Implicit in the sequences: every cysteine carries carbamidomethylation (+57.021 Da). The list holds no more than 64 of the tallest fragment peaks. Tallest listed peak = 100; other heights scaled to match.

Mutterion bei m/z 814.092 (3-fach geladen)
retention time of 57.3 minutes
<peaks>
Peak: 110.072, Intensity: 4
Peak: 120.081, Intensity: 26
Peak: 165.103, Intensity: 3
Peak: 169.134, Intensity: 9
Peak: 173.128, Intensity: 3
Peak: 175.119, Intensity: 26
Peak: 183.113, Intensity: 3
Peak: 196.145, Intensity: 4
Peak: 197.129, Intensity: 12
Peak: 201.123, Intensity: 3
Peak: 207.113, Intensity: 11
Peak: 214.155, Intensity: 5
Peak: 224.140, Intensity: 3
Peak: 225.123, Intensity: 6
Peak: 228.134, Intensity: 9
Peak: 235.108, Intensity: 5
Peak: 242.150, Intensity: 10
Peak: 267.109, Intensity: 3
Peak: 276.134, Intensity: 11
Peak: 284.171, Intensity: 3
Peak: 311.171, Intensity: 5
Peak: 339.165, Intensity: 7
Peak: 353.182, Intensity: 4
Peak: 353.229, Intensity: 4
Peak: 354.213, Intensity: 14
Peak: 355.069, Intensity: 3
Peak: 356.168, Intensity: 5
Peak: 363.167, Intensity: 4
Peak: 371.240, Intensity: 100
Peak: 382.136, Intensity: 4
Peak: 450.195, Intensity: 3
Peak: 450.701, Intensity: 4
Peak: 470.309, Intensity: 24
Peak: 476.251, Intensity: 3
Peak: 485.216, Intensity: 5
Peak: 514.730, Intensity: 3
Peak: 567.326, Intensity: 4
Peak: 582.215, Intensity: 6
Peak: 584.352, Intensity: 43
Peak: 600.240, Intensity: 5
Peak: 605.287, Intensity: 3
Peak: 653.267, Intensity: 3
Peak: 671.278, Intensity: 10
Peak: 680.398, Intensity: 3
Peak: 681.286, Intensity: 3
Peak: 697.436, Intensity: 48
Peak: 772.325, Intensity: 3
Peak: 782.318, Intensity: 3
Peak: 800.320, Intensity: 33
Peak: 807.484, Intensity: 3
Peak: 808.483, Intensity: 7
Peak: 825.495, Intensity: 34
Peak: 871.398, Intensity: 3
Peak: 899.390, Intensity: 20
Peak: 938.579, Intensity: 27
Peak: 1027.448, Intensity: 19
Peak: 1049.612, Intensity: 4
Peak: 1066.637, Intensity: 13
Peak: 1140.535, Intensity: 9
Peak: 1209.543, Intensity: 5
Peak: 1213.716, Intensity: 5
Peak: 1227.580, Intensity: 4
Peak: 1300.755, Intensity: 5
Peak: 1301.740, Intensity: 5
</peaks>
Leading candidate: AFHEDAEVQLSFQLQINVPVR
Probability correct: 99%
Close rivals: n/a
Modified residues: none | Formula: C110H170N30O33 | Calculated mass: 2439.2547 Da | Intensity explained: 89% | Bond coverage: 17 of 20 | Precursor neutral mass: 2439.254 Da
Ions assigned:
110.07: immonium H
120.08: immonium F
169.13: internal VP-CO
173.13: internal LS-CO
175.12: y1
183.11: internal LS-H2O
197.13: internal VP
201.12: internal LS
207.11: internal SF-CO
214.16: internal QL-CO
228.13: internal VQ
235.11: internal SF
242.15: internal QL
267.11: internal HE
276.13: internal FQ
311.17: internal NVP
353.23: y3-H2O
354.21: y3-NH3
356.17: b3
363.17: internal SFQ
371.24: y3
382.14: internal HED
450.20: b8++
450.70: b8++ iso1
470.31: y4
476.25: internal QLSF
485.22: b4
567.33: y5-NH3
584.35: y5
600.24: b5
653.27: b6-H2O
671.28: b6
697.44: y6
772.33: a7
782.32: b7-H2O
800.32: b7
825.50: y7
871.40: a8
899.39: b8
938.58: y8
1027.45: b9
1049.61: y9-NH3
1066.64: y9
1140.54: b10
1209.54: b11-H2O
1213.72: y10

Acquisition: Sample from Homo sapiens. Proteolytic enzyme: trypsin. Fragmentation | HCD.